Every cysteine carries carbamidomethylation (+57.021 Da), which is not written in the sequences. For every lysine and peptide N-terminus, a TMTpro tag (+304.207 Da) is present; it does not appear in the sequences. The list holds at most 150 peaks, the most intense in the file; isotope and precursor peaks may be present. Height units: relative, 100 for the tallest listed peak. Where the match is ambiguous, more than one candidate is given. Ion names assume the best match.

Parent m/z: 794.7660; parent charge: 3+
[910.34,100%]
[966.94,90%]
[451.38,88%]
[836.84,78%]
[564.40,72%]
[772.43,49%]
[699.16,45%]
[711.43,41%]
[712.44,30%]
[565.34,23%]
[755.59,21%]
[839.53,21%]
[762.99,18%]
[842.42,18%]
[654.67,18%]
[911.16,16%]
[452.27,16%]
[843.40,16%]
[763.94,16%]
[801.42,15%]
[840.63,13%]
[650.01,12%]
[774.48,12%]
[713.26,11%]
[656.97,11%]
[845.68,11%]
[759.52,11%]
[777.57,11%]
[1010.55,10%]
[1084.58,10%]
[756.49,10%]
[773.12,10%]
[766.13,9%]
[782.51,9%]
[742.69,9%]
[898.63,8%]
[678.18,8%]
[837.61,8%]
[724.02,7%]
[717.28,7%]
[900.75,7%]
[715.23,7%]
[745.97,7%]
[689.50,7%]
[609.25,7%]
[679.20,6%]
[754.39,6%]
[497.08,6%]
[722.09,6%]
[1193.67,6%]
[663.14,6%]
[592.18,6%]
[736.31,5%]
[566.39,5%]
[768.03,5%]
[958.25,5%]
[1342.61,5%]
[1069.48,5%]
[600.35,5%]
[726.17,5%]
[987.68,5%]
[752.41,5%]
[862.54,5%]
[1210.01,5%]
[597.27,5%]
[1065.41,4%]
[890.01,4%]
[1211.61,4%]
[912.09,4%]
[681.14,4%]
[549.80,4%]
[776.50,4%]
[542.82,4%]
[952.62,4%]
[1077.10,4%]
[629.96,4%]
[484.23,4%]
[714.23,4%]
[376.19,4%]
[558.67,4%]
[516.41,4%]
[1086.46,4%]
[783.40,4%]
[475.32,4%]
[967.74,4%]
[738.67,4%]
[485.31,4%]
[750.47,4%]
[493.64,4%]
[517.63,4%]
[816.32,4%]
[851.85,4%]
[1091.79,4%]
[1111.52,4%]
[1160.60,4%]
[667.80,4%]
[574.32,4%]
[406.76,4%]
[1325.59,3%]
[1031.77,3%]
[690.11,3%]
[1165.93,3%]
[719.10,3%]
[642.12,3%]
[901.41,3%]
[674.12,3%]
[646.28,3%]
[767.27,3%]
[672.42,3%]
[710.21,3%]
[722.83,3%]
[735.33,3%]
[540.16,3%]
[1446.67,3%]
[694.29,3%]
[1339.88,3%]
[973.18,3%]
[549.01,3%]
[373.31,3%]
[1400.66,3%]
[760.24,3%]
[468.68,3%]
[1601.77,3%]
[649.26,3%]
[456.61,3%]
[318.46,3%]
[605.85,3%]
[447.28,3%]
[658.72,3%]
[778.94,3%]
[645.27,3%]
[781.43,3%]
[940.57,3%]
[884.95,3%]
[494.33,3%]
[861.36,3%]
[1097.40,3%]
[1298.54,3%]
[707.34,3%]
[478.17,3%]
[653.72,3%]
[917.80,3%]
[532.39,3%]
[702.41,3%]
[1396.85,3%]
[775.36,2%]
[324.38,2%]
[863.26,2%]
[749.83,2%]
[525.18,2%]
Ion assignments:
m/z 451.38: y1
m/z 564.40: y2
m/z 711.43: y3
m/z 782.51: y4
m/z 839.53: y5
m/z 376.19: b1
m/z 842.42: b5
m/z 1010.55: b7
m/z 1325.59: b10
m/z 699.16: b11²⁺
m/z 772.43: b12²⁺
m/z 836.84: b14²⁺
m/z 910.34: b15²⁺
m/z 966.94: b16²⁺
m/z 574.32: b3-H2O
m/z 452.27: y1 M+1
m/z 565.34: y2 M+1
m/z 783.40: y4 M+1
m/z 840.63: y5 M+1
Peptide candidates:
* ASEYSPASLDAFGAFLK, probability 0.99
Modified residues: only the fixed ones
Molecular formula: C98[13C]14H170N20[15N]4O32
Precursor error: -0.1 ppm
Protein: Zinc finger protein with KRAB and SCAN domains 1 (ZKSCAN1, P17029)
Location: 544-560
Protein's organism: Homo sapiens

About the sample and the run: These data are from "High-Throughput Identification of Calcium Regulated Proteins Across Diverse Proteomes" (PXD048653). Material from Homo sapiens was analysed. Experimental condition: strain: HEK293T; material: cell lysate, soluble fraction after heating; treatment: thermal gradient 42-62 °C (PISA); fraction: 2. The protease here was trypsin. Instrument and fragmentation method: Orbitrap Eclipse, CID. The fragment scans are low resolution (about ±0.5 m/z).